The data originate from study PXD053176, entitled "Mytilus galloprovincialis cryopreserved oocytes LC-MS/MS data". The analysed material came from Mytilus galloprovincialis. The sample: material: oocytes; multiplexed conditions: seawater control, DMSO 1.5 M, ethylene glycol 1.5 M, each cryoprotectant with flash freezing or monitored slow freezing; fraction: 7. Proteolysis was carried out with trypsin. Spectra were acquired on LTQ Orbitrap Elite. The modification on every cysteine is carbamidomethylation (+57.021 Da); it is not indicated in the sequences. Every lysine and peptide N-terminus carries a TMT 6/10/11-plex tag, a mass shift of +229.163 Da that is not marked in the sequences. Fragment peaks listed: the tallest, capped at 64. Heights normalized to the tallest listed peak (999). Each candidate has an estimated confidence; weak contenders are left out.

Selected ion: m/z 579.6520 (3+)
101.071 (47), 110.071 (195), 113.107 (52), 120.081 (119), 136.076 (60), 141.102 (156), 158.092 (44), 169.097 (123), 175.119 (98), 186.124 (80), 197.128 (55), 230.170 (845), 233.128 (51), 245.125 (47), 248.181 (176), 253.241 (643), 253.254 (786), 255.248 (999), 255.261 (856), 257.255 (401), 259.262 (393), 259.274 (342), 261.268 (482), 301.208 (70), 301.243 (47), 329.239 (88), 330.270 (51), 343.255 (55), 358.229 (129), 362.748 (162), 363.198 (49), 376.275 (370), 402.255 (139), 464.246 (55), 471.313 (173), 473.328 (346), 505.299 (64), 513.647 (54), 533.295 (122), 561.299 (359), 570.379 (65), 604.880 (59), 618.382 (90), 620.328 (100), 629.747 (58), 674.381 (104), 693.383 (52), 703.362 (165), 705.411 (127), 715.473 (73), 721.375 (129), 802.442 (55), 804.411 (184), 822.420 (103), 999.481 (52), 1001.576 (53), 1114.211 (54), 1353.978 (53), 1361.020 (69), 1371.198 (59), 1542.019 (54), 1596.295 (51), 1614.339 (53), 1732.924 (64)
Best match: ATMSTTLQLPTTSR
Confidence: 99%
PTMs: only the fixed ones
Theoretical neutral mass: 1735.9341 Da
Precursor mass error: +0.0 ppm
Intensity explained: 25%
Bond coverage: 12 of 13
Neutral mass: 1735.934 Da
Residues whose order the peaks leave open: T12-S13
Labelled peaks:
101.071 47 imm. Q
110.071 195 ?
113.107 52 ?
120.081 119 ?
136.076 60 ?
141.102 156 ?
158.092 44 y1-NH3
169.097 123 ?
175.119 98 y1
186.124 80 ?
197.128 55 ?
230.170 845 whole tag
233.128 51 ?
245.125 47 y2-NH3
248.181 176 ?
253.241 643 ?
253.254 786 ?
255.248 999 ?
255.261 856 ?
257.255 401 ?
259.262 393 ?
259.274 342 ?
261.268 482 ?
301.208 70 b1
301.243 47 ?
329.239 88 ?
330.270 51 ?
343.255 55 ?
358.229 129 ?
362.748 162 ?
363.198 49 y3
376.275 370 ?
402.255 139 b2
464.246 55 y4
471.313 173 ?
473.328 346 ?
505.299 64 a3
513.647 54 ?
533.295 122 b3
561.299 359 y5
570.379 65 ?
604.880 59 ?
618.382 90 ?
620.328 100 b4
629.747 58 ?
674.381 104 y6
693.383 52 a5
703.362 165 b5-H2O
705.411 127 ?
715.473 73 ?
721.375 129 b5
802.442 55 y7
804.411 184 b6-H2O
822.420 103 b6
999.481 52 ?
1001.576 53 ?
1114.211 54 ?
1353.978 53 ?
1361.020 69 ?
1371.198 59 ?
1542.019 54 ?
1596.295 51 ?
1614.339 53 ?
1732.924 64 ?